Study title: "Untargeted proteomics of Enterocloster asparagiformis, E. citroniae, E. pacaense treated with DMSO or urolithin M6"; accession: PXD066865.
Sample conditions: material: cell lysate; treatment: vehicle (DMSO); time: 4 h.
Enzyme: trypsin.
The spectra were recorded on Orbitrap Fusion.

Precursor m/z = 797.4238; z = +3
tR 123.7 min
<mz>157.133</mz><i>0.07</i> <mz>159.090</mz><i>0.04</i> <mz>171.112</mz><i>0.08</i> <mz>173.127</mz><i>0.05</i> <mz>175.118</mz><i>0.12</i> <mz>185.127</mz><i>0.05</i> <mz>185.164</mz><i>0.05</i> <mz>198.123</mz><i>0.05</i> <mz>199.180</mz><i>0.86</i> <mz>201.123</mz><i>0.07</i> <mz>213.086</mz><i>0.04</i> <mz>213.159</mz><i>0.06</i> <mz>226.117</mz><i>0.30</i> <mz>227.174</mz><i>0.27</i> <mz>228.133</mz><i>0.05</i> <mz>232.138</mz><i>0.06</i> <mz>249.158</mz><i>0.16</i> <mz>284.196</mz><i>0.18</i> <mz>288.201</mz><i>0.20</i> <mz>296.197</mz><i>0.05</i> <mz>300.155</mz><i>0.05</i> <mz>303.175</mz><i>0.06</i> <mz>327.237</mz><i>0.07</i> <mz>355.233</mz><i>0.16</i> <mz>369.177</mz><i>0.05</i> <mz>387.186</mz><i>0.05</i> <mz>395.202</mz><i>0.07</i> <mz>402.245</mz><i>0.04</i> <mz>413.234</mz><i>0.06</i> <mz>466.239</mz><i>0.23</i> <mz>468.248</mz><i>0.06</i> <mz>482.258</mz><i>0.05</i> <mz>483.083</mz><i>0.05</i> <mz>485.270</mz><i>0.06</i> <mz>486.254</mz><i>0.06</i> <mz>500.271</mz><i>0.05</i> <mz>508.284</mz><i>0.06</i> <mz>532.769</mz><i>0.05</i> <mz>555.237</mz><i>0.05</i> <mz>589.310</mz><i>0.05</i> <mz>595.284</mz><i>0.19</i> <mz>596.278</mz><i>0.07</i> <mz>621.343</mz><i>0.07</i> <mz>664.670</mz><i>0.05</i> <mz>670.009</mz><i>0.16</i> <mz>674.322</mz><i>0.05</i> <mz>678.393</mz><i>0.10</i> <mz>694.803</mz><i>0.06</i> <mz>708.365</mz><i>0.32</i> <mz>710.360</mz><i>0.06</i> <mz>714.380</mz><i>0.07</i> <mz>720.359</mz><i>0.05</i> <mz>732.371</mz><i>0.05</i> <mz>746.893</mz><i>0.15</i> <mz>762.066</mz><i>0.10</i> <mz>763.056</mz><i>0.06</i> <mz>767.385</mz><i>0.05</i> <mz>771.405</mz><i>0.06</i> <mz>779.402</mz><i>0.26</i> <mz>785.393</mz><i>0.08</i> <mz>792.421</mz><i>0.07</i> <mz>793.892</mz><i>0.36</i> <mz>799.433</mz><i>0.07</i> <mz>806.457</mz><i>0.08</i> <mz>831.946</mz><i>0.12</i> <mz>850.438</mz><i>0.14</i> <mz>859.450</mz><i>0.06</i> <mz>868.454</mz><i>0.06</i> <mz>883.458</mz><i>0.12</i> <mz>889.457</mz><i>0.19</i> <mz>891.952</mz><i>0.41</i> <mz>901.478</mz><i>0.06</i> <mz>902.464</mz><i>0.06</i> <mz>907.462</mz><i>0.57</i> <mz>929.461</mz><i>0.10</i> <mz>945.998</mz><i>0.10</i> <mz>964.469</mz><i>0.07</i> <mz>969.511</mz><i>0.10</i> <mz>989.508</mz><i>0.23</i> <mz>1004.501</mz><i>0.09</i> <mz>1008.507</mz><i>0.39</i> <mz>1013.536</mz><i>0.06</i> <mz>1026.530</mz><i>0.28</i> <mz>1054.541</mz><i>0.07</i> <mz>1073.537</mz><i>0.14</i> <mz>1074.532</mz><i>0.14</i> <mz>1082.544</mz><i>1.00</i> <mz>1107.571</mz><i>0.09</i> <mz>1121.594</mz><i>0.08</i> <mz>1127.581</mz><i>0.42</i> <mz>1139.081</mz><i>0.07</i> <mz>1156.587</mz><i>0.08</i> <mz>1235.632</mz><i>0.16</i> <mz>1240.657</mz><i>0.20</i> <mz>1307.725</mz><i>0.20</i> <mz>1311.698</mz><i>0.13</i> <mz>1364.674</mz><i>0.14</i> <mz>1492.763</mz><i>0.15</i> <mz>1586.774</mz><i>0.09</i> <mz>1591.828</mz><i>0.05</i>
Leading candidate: LIGESIDAVKENLTGAALEYAGR
Confidence: firm
Molecular formula: C104H172N28O36 | Calculated mass: 2389.2489 Da | Mass error: +0.3 ppm | Bond coverage: 22 of 22 | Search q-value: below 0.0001 | Residues the ladder does not order: none
Ions assigned:
157.133 int AL-CO
171.112 int IG
173.127 int SI-CO
175.118 y1
185.127 int AL
199.180 a2
201.123 int SI
227.174 b2
228.133 int NL
232.138 y2
284.196 b3
300.155 int IGE
303.175 y3
387.186 int IGES
413.234 b4
466.239 y4
482.258 b5-H2O
485.270 int KENL
500.271 b5
595.284 y5
674.322 y13-NH3(2+)
708.365 y6
710.360 b7-H2O
746.893 y14(2+)
779.402 y7
831.946 y16(2+)
850.438 y8
889.457 y17(2+)
907.462 y9
945.998 y18(2+)
989.508 y19(2+)
1008.507 y10
1073.537 y21-H2O(2+)
1082.544 y21(2+)
1121.594 y11
1139.081 y22(2+)
1235.632 y12
1364.674 y13
1492.763 y14
1591.828 y15